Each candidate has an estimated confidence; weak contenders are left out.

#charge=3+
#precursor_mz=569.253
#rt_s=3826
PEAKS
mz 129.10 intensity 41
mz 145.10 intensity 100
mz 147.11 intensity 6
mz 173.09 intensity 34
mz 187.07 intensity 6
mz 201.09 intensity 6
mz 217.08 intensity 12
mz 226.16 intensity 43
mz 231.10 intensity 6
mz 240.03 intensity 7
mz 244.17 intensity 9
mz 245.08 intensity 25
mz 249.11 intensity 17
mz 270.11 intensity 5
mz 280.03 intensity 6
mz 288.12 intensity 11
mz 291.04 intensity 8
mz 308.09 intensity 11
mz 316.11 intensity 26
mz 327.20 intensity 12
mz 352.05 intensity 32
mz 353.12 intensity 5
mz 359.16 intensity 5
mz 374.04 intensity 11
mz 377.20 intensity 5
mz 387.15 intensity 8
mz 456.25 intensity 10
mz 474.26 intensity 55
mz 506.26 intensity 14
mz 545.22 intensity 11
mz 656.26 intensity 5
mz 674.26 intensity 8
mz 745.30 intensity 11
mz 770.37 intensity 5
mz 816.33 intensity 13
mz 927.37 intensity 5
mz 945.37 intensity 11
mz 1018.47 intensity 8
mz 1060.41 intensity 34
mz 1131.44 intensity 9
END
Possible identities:
1. TADEAAEGEKDDPKTE, probability 90%
Molecular formula: C68H108N18O33
Calculated mass: 1704.7326 Da
Backbone bonds with an ion: 7 of 15
Protein's organism: Danio rerio
Interpreted peaks: 145.10 a2+ | 173.09 b2+ | 187.07 internal AD | 201.09 internal EA | 217.08 internal DE-CO | 226.16 internal PK | 231.10 y2-H2O+ | 245.08 internal DE | 249.11 y2+ | 270.11 b3-H2O+ | 288.12 b3+ | 316.11 internal ADE | 327.20 internal PKT | 359.16 internal KDD | 377.20 y3+ | 387.15 internal ADEA | 456.25 y4-H2O+ | 474.26 y4+ | 745.30 b8+ | 1018.47 y9+

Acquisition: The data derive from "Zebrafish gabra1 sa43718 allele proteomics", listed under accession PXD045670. Species of origin: Danio rerio. Digestion protease: trypsin. The spectra were recorded on Q Exactive.